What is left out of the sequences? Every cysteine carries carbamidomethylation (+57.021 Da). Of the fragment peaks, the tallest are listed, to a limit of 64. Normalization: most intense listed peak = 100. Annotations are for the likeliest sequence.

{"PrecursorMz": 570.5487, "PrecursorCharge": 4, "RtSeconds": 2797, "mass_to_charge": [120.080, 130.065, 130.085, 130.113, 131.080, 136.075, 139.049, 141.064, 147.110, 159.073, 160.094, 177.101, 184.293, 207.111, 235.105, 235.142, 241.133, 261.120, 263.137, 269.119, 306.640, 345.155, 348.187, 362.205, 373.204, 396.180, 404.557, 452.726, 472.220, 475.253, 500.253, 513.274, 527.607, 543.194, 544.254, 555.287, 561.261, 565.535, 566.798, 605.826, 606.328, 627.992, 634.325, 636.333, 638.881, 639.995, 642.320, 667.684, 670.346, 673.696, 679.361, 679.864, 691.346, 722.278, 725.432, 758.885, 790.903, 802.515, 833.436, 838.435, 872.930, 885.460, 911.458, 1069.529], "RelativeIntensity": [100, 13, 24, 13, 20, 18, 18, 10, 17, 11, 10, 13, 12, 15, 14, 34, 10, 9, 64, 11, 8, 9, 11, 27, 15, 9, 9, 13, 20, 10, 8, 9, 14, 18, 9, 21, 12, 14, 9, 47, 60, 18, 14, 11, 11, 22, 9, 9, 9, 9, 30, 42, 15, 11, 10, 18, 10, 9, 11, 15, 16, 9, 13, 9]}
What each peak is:
mz,ion
120.080,imm F
130.065,y2-NH3++
130.085,y1-NH3
136.075,imm Y
147.110,y1
235.142,a2
263.137,b2
362.205,b3
373.204,y3
475.253,y8-NH3++
561.261,int PTGFSA
605.826,y10++
606.328,y10++ 13C
639.995,y17+++
670.346,y11-H2O++
679.361,y11++
679.864,y11++ 13C
1069.529,b10
Leading candidate: VYVPTGFSAFPFELLHTPEK
Certainty: 90%
Other possibilities: nothing close
Modified residues: none; Molecular formula: C111H159N23O29; Theoretical neutral mass: 2278.1674 Da; Precursor mass error: -0.8 ppm; Share of listed intensity explained: 50%; Backbone bonds with an ion: 6 of 19; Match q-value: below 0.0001; Source protein: Epoxide hydrolase 1 (EPHX1, P07099); Order not shown by the fragments: V1-Y2, P4-A9, P11-T17, P18-E19

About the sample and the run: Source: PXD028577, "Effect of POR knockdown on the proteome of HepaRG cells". The sample was sourced from Homo sapiens. Recorded for this sample: strain: HepaRG; material: differentiated HepaRG cells. The peptides come from proteins digested with trypsin. Run on 6550 iFunnel Q-TOF LC/MS.